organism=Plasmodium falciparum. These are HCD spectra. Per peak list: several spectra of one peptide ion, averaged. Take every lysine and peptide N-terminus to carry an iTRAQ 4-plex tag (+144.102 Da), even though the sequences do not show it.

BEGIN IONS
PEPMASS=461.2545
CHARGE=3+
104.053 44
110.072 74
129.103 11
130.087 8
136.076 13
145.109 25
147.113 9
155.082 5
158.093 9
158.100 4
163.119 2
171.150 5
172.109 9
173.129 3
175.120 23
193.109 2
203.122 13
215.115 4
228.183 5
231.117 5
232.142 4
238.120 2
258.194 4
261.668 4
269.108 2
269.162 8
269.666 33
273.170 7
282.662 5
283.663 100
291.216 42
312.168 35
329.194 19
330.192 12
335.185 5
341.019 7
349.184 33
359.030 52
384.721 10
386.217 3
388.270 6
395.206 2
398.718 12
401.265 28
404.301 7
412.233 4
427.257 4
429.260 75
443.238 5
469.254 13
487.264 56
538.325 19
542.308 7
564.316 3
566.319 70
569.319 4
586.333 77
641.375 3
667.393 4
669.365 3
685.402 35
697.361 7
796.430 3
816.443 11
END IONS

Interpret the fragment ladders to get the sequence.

The 3+ precursor ion, m/z 461.2545, has neutral mass 1380.742 Da.

Take water plus a proton (19.018) as the start and read the y series from the C-terminus:
y1 175.120: +156.102 = R
y2 232.142: +57.022 = G
y3 329.194: +97.052 = P
y5 487.264: +158.070 = a gap, perhaps A + S, or G + T
y6 586.333: +99.069 = V
y7 685.402: +99.069 = V
y8 816.443: +131.041 = M
Spacing between the final y ion and MH+: 565.31 = an unresolved gap

b series read N-terminus first; origin at a proton (1.007):
b1 273.170: +272.163 = Q with the terminal +144.10
b2 330.192: +57.022 = G
b3 429.260: +99.068 = V
b4 566.319: +137.059 = H
b5 697.361: +131.042 = M
b6 796.430: +99.069 = V

The steps fix QGVHMVV{158.070}PGR, where a mass stands for residues that they leave open.

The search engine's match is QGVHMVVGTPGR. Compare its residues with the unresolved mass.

Gap 158.070 -> GT (158.069)
Calculated mass 1380.742 Da; observed 1380.742 Da.

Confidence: confident
Identified fragments:
- 104.053: Imm-M
- 110.072: Imm-H
- 145.109: whole tag
- 155.082: internal-PG
- 158.093: y(1)-NH3
- 175.120: y(1)
- 203.122: internal-MV-CO
- 215.115: y(2)-NH3
- 231.117: internal-MV
- 232.142: y(2)
- 269.108: internal-HM
- 273.170: b(1)
- 283.663: b(4)^2+
- 329.194: y(3)
- 330.192: b(2)
- 349.184: b(5)^2+
- 398.718: b(6)^2+
- 401.265: a(3)
- 412.233: b(3)-NH3
- 429.260: b(3)
- 469.254: y(5)-H2O
- 487.264: y(5)
- 538.325: a(4)
- 566.319: b(4)
- 586.333: y(6)
- 667.393: y(7)-H2O
- 669.365: a(5)
- 685.402: y(7)
- 697.361: b(5)
- 796.430: b(6)
- 816.443: y(8)